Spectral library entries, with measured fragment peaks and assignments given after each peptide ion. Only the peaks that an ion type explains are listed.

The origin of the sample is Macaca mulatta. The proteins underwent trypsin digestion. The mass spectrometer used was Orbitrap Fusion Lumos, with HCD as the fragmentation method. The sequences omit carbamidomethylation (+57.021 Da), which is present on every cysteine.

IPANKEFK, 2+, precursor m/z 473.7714
129.10	8 (y1-18)
130.09	3 (y1-17)
141.10	5 (internal PA-28)
147.11	6 (y1)
169.10	5 (internal PA)
183.15	5 (a2)
211.14	3 (b2)
243.15	1 (internal NK)
276.17	2 (y2-18)
283.14	2 (internal PAN)
294.18	13 (y2)
368.70	1 (y6(2+))
372.19	1 (internal NKE)
405.21	2 (y3-18)
408.22	8 (y7-18(2+))
411.23	4 (internal PANK)
417.23	100 (y7(2+))
423.22	2 (y3)
443.23	2 (internal ANKE)
464.76	1 (parent-18(2+))
540.28	10 (internal PANKE)
551.32	3 (y4)
635.35	1 (b6-18)
648.34	1 (y5-17)
653.36	2 (b6)
665.36	11 (y5)
687.35	7 (internal PANKEF)
718.39	2 (y6-18)
719.37	1 (y6-17)
736.40	27 (y6)
800.43	1 (b7)
815.44	2 (y7-18)
833.45	42 (y7)
Probability: 0.99

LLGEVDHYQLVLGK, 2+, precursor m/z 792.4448
136.08	100 (imm Y)
147.11	25 (y1)
186.12	18 (y2-18)
199.18	47 (a2)
204.13	64 (y2)
227.18	17 (b2)
317.22	61 (y3)
528.26	17 (b9(2+))
679.36	26 (y12(2+))
735.90	23 (y13(2+))
764.40	14 (b7)
957.55	19 (y8)
1055.52	33 (b9)
1072.57	23 (y9)
1168.60	34 (b10)
1171.65	17 (y10)
1267.67	44 (b11)
1357.72	35 (y12)
1380.76	19 (b12)
Probability: 0.99